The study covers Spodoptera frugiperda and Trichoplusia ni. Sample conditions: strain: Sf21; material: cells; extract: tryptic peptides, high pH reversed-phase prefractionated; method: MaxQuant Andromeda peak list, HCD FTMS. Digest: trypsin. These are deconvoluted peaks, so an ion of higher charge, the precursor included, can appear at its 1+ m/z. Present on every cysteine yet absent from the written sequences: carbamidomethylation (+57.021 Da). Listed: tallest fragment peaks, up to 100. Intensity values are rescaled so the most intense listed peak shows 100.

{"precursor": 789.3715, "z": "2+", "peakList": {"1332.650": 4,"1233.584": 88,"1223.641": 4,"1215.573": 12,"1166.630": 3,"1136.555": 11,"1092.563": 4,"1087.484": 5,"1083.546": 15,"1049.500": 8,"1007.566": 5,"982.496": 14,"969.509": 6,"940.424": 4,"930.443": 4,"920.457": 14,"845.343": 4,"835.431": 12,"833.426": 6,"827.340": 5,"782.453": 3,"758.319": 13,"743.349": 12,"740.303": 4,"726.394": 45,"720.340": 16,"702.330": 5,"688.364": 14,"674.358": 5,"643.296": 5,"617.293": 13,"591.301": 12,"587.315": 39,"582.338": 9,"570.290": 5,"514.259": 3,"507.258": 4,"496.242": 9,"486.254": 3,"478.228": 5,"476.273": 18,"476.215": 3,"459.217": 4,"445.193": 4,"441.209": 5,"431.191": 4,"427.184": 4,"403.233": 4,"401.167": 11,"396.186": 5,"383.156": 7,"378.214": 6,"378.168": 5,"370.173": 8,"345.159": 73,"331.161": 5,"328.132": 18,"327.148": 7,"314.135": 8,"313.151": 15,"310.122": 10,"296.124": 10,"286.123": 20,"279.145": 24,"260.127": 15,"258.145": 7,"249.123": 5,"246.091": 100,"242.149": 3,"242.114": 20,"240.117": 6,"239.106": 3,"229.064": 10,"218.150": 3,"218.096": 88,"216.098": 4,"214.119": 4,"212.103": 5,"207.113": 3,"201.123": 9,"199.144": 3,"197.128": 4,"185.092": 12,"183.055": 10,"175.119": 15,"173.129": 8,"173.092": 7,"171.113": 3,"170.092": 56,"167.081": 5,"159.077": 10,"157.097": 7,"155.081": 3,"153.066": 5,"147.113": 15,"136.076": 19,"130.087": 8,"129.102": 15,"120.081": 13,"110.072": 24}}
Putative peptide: NMVPSESIEDSLEK - 99%
PTMs: none
Monoisotopic mass: 1576.7291 Da
Precursor error: -0.4 ppm
Cleavages seen: 9 of 13
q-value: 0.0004
Precursor neutral mass: 1576.728 Da
Order taken from the database: N1-M2, P4-S5, S11-E13
Annotation:
* 246.091 = b2
* 218.096 = a2
* 1233.584 = y11
* 345.159 = b3
* 476.273 = y4
* 328.132 = b3-NH3
* 720.340 = y6
* 129.102 = y1-H2O
* 147.113 = y1
* 920.457 = y8
* 617.293 = y11^2
* 591.301 = y5
* 185.092 = internal-PS
* 1215.573 = y11-H2O
* 401.167 = internal-PSES
* 296.124 = internal-PSE-H2O
* 229.064 = b2-NH3
* 201.123 = internal-SI
* 173.129 = internal-SI-CO
* 1049.500 = y9
* 130.087 = y1-NH3
* 314.135 = internal-PSE
* 327.148 = b3-H2O
* 157.097 = internal-PS-CO
* 258.145 = y2-H2O
* 833.426 = y7
* 167.081 = internal-PS-H2O
* 643.296 = internal-PSESIE
* 702.330 = y6-H2O
* 1332.650 = y12
* 445.193 = internal-SIED
* 197.128 = internal-VP